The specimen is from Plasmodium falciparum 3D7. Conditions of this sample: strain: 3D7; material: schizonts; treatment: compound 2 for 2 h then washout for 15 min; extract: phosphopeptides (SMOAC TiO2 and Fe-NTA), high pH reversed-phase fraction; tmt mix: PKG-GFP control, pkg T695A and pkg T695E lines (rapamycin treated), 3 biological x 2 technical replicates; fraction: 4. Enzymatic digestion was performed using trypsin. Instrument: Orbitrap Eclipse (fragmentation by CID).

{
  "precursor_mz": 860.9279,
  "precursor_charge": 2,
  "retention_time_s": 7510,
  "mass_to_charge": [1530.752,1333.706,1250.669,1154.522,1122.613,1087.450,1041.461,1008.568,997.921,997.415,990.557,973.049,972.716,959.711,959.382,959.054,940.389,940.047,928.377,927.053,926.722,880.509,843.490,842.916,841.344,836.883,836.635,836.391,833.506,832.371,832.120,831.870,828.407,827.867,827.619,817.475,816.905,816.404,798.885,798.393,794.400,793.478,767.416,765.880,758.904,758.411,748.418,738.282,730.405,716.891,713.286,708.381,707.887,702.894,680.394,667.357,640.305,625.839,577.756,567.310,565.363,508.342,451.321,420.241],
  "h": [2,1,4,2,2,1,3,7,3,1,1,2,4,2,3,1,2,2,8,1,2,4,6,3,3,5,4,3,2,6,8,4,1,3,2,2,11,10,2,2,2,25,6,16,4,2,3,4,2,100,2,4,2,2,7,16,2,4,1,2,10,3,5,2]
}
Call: [+304.2071]-DFLLSQNQT[+79.9663]VTA (99%)
Modified residues: a TMTpro tag on the N-terminus and phosphorylation on T9
Elemental formula: C66[13C]7H119N16[15N]2O27P
Precursor error: +0.4 ppm
Explained intensity: 21%
Cleavages seen: 9 of 11
From protein: Small ribosomal subunit protein eS12 (RPS12, O97249)
Species: Plasmodium falciparum
Fragment assignments:
- b4, 793.478
- y8, 928.377
- b3, 680.394
- b6, 1008.568
- b8, 1250.669
- b5, 880.509
- y7, 841.344
- y9, 1041.461
- b2, 567.310
- b7, 1122.613
- b1, 420.241
- y6, 713.286
- b10, 1530.752
- b9-98, 1333.706
- b6-18, 990.557